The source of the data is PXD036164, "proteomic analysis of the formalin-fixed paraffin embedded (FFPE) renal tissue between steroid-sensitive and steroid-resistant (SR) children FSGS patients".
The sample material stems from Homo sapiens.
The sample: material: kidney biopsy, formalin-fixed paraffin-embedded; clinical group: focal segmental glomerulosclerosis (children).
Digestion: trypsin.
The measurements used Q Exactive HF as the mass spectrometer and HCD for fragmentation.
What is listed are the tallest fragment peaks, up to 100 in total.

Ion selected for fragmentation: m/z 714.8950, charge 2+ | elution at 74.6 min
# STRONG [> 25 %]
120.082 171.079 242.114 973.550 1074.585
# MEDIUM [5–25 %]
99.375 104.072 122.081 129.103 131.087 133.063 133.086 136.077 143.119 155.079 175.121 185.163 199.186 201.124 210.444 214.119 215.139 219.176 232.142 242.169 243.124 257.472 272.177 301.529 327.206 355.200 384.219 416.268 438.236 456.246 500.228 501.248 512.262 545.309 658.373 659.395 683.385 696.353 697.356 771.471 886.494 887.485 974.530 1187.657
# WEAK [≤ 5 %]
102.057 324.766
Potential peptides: {"(+27.99)-AAAITSDILEALGR": "90%"}
PTMs: formylation on the N-terminus; Calculated mass: 1427.7620 Da; Error: +9.4 ppm; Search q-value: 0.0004; Organism: Homo sapiens
Peak annotations:
- y1, 175.121
- y2, 232.142
- y4, 416.268
- y5, 545.309
- y7, 771.471
- y8, 886.494
- y9, 973.550
- y10, 1074.585
- y11, 1187.657
- b2, 171.079
- b3, 242.114
- b4, 355.200
- b5, 456.246
- b5-18, 438.236
- a3, 214.119
- a4, 327.206
- int(IT), 215.139
- imm(E), 102.057